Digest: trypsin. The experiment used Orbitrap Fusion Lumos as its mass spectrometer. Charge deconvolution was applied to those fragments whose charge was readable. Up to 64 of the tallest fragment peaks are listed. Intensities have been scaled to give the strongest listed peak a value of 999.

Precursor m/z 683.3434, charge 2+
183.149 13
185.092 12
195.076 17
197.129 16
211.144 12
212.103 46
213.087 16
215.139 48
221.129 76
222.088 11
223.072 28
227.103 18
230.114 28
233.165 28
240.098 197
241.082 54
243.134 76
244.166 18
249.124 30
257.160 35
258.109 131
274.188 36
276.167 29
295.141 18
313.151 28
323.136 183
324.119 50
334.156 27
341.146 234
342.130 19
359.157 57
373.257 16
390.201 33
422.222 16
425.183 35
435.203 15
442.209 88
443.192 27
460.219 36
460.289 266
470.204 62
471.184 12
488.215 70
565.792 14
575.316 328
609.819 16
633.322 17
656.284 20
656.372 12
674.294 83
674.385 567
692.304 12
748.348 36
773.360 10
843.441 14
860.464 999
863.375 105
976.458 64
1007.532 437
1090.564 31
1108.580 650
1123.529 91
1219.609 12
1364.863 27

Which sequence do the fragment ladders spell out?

The precursor is at m/z 683.3434, its charge is 2+, and its neutral mass is 1364.672 Da.

In the y series, reading runs from the C-terminus and begins at water plus a proton (19.018):
y2 274.188: +255.170 = possibly R + V (order not shown)
y3 373.257: +99.069 = V
y4 460.289: +87.032 = S
y5 575.316: +115.027 = D
y6 674.385: +99.069 = V
y7 860.464: +186.079 = W
y8 1007.532: +147.068 = F
y9 1108.580: +101.048 = T
End of the y ladder to MH+: 257.10 = possibly A + W, or E + Q (order not shown)

b series from the N-terminal end, starting value H+ (1.007):
b2 258.109: +257.102 = possibly A + W, or E + Q (order not shown)
b3 359.157: +101.048 = T
b5 692.304: +333.147 = possibly F + W (order not shown)

Together the steps give [gap 257.102]TFWVDSV[gap 255.170], with each open stretch written as its mass.

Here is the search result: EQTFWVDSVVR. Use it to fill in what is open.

EQ weighs 257.101, for the gap of 257.102.
VR weighs 255.170, for the gap of 255.170.
Its calculated mass is 1364.672 Da, and the precursor gives 1364.672.

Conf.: almost certain
What each peak is: 221.129: int. TF-CO, 230.114: a2, 240.098: b2-H2O, 241.082: b2-NH3, 249.124: int. TF, 257.160: y2-NH3, 258.109: b2, 274.188: y2, 334.156: int. FW, 341.146: b3-H2O, 342.130: b3-NH3, 359.157: b3, 373.257: y3, 422.222: y7-NH3²⁺, 435.203: int. TFW, 460.289: y4, 488.215: b4-H2O, 575.316: y5, 609.819: y10-H2O²⁺, 656.372: y6-H2O, 674.294: b5-H2O, 674.385: y6, 692.304: b5, 773.360: b6-H2O, 843.441: y7-NH3, 860.464: y7, 1007.532: y8, 1090.564: y9-H2O, 1108.580: y9, 1219.609: y10-NH3